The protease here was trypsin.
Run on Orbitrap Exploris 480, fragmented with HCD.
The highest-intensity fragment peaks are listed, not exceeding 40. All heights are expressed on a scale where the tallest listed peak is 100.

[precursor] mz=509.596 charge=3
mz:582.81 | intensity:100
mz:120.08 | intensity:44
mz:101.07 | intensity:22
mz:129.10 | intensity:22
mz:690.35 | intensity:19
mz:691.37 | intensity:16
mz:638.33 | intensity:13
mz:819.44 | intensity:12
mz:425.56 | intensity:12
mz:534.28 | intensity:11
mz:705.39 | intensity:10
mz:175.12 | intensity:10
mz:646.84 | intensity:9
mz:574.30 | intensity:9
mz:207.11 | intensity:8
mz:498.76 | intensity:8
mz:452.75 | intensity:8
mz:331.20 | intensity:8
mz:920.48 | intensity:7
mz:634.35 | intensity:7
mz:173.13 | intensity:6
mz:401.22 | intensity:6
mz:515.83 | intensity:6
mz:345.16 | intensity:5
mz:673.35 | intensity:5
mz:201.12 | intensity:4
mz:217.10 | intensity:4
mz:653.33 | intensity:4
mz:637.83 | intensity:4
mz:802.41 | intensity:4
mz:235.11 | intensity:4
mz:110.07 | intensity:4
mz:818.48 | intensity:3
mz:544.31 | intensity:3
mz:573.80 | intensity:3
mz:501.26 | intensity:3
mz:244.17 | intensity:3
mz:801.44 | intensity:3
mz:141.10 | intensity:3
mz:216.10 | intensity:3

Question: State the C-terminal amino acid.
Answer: Arginine, R.

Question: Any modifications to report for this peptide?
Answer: No, there is none to report.

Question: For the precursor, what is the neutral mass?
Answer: 1525.766 Da = 3 × (m/z − 1.00728).

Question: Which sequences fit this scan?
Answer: FSQPASQYSSLRR
Conf.: 0.99

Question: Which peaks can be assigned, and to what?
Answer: y1 (175.12); y8++ (498.76); y9++ (534.28); y10++ (582.81); y11++ (646.84); y12++ (690.35); b2 (235.11); y10-H2O++ (573.80); y10-NH3++ (574.30); y11-H2O++ (637.83); y11-NH3++ (638.33); b2-H2O (217.10); b3-H2O (345.16); a2 (207.11); int SL-CO (173.13); int SL (201.12); int SQ (216.10); imm Q (101.07); imm F (120.08)

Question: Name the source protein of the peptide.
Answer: Efflux transporter, RND family, MFP subunit (Amuc_0889, B2UQI7), residues 214 to 226.